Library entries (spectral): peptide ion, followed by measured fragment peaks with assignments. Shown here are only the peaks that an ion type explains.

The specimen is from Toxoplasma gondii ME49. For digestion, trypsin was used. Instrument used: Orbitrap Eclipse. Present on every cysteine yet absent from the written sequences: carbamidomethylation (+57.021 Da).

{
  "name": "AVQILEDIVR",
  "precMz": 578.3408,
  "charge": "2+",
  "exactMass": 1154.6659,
  "ions": {"84.044": [25, "imm E-H2O"], "86.096": [90, "imm L/I"], "101.071": [32, "imm Q"], "143.118": [65, "a2"], "158.093": [19, "y1-NH3"], "171.113": [100, "b2"], "175.119": [77, "y1"], "299.172": [64, "b3"], "387.273": [32, "y3"], "502.301": [43, "y4"], "631.343": [62, "y5"], "744.428": [78, "y6"], "857.509": [41, "y7"]}
}
Match confidence: confident, 99%

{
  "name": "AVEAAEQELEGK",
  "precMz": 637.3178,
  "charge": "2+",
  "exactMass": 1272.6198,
  "ions": {"101.071": [6, "imm Q"], "102.055": [6, "imm E"], "129.102": [10, "y1-H2O"], "143.118": [100, "a2"], "147.113": [4, "y1"], "171.113": [60, "b2"], "173.093": [7, "int. EA-CO"], "183.076": [4, "int. EA-H2O"], "201.087": [18, "int. EA"], "204.134": [20, "y2"], "254.114": [5, "int. EAA-H2O"], "258.107": [8, "int. EQ"], "272.124": [5, "int. EAA"], "300.156": [29, "b3"], "315.166": [14, "y3-H2O"], "333.178": [15, "y3"], "371.193": [14, "b4"], "446.262": [16, "y4"], "571.273": [5, "b6"], "575.304": [23, "y5"], "685.349": [5, "y6-H2O"], "686.336": [7, "y6-NH3"], "703.365": [23, "y6"], "814.399": [11, "y7-H2O"], "832.406": [43, "y7"], "903.445": [72, "y8"], "956.474": [5, "y9-H2O"], "974.481": [75, "y9"], "1085.515": [18, "y10-H2O"], "1103.523": [88, "y10"]}
}
Match confidence: confident, 99%